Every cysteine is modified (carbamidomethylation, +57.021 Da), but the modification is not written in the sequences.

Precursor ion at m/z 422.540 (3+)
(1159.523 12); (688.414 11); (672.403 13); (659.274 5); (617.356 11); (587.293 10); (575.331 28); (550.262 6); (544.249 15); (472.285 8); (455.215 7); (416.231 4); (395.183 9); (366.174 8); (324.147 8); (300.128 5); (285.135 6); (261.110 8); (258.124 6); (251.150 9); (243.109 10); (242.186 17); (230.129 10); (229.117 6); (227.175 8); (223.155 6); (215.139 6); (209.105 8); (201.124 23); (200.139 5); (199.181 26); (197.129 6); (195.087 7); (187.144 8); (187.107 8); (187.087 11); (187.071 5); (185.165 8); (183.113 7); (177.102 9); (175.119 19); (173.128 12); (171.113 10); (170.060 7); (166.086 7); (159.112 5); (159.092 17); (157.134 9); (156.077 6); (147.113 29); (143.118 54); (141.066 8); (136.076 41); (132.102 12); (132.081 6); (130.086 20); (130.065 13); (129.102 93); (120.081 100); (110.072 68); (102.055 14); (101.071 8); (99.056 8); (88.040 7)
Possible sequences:
1) VAWHIDPFGHS 75%
Neutral mass: 1264.598 Da
Fragment matches:
(1159.523 12) = n/a; (688.414 11) = n/a; (672.403 13) = n/a; (659.274 5) = y6; (617.356 11) = n/a; (587.293 10) = n/a; (575.331 28) = n/a; (550.262 6) = n/a; (544.249 15) = y5; (472.285 8) = n/a; (455.215 7) = y8^2; (416.231 4) = n/a; (395.183 9) = int(AWH); (366.174 8) = int(HID); (324.147 8) = n/a; (300.128 5) = y3; (285.135 6) = n/a; (261.110 8) = n/a; (258.124 6) = n/a; (251.150 9) = n/a; (243.109 10) = y2; (242.186 17) = n/a; (230.129 10) = n/a; (229.117 6) = n/a; (227.175 8) = n/a; (223.155 6) = n/a; (215.139 6) = n/a; (209.105 8) = n/a; (201.124 23) = n/a; (200.139 5) = n/a; (199.181 26) = n/a; (197.129 6) = n/a; (195.087 7) = n/a; (187.144 8) = n/a; (187.107 8) = n/a; (187.087 11) = n/a; (187.071 5) = n/a; (185.165 8) = n/a; (183.113 7) = n/a; (177.102 9) = n/a; (175.119 19) = n/a; (173.128 12) = n/a; (171.113 10) = b2; (170.060 7) = n/a; (166.086 7) = n/a; (159.112 5) = n/a; (159.092 17) = Imm-W; (157.134 9) = n/a; (156.077 6) = n/a; (147.113 29) = n/a; (143.118 54) = a2; (141.066 8) = n/a; (136.076 41) = n/a; (132.102 12) = n/a; (132.081 6) = n/a; (130.086 20) = n/a; (130.065 13) = n/a; (129.102 93) = n/a; (120.081 100) = Imm-F; (110.072 68) = Imm-H; (102.055 14) = n/a; (101.071 8) = n/a; (99.056 8) = n/a; (88.040 7) = y1-H2O

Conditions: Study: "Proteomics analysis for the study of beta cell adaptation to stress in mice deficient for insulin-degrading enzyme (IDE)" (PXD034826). Sample species: Mus musculus. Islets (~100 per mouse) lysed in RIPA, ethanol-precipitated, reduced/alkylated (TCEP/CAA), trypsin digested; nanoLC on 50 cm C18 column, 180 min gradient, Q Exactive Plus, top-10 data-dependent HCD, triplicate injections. Sample details: strain: NOD; material: pancreatic islets. The digestion used trypsin. Fragment peaks have been charge-reduced to 1+ wherever their charge could be determined.